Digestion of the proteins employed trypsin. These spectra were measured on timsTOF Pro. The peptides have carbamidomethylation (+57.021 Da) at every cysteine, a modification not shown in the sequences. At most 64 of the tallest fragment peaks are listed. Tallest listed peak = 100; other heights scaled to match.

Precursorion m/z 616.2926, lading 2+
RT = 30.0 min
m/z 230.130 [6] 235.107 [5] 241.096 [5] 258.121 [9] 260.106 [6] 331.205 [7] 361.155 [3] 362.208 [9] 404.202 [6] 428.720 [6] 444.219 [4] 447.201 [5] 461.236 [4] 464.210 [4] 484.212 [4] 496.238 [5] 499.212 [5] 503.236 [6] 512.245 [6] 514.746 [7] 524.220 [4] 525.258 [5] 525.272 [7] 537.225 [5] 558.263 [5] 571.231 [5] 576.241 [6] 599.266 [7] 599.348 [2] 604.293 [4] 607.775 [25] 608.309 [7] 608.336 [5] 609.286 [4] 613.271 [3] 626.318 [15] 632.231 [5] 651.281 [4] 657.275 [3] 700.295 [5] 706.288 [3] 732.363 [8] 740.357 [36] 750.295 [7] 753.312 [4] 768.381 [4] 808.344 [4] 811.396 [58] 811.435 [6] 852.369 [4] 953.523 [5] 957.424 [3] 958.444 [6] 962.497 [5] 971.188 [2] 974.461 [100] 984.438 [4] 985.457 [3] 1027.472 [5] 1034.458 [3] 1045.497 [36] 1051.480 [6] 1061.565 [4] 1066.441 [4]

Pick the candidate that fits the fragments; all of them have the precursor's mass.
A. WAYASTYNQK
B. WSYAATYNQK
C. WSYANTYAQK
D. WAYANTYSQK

D fits best. Matched b and y fragment ions: 6 for A, 2 for B, 2 for C and 9 for D.

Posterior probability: 0.99
What each peak is:
| m/z | ion |
|---|---|
| 362.208 | y3 |
| 525.272 | y4 |
| 626.318 | y5 |
| 740.357 | y6 |
| 811.396 | y7 |
| 974.461 | y8 |
| 1045.497 | y9 |
| 258.121 | b2 |
| 957.424 | b8 |
| 608.309 | y5-H2O |
| 609.286 | y5-NH3 |
| 1027.472 | y9-H2O |
| 514.746 | y9-NH3²⁺ |
| 852.369 | b7-H2O |
| 230.130 | a2 |
| 607.775 | precursor-NH3²⁺ |
| 235.107 | int(AY) |